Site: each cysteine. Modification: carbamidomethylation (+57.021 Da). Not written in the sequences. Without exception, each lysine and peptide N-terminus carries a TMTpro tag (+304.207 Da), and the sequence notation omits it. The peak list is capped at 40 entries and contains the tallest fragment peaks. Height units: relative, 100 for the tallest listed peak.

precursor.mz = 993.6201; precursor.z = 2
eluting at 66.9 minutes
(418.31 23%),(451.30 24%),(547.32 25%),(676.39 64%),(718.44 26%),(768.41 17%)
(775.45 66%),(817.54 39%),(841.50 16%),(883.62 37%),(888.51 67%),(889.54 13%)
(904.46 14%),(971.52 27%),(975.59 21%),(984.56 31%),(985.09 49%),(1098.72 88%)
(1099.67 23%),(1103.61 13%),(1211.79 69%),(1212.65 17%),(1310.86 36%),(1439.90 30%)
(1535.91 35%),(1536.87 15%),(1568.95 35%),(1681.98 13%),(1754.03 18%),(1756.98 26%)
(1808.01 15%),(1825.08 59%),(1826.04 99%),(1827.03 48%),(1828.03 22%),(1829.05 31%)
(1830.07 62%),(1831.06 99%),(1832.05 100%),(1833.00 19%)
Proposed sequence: LEEVLTNKK (secure, 99%)
Formula: C71[13C]21H159N15[15N]6O25
Monoisotopic mass: 1985.2343 Da
Bond coverage: 7 of 8
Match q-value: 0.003
Organism: Homo sapiens
Neutral mass: 1985.226 Da
Peak labels: 1098.72: y4, 1211.79: y5, 888.51: b5, 775.45: b4, 676.39: b3, 985.09: prec-H2O²⁺, 883.62: y2, 1310.86: y6, 1535.91: b8, 1568.95: y8, 1439.90: y7, 971.52: b6-H2O, 547.32: b2, 451.30: y1, 418.31: b1, 1099.67: y4 M+1, 1212.65: y5 M+1, 768.41: b8²⁺, 1536.87: b8 M+1, 1103.61: b7, 889.54: b5 M+1

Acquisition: The sample originates from Homo sapiens. Protein cleavage by trypsin. The method of fragmentation was CID. Expect fragment mass errors of up to 0.5 m/z.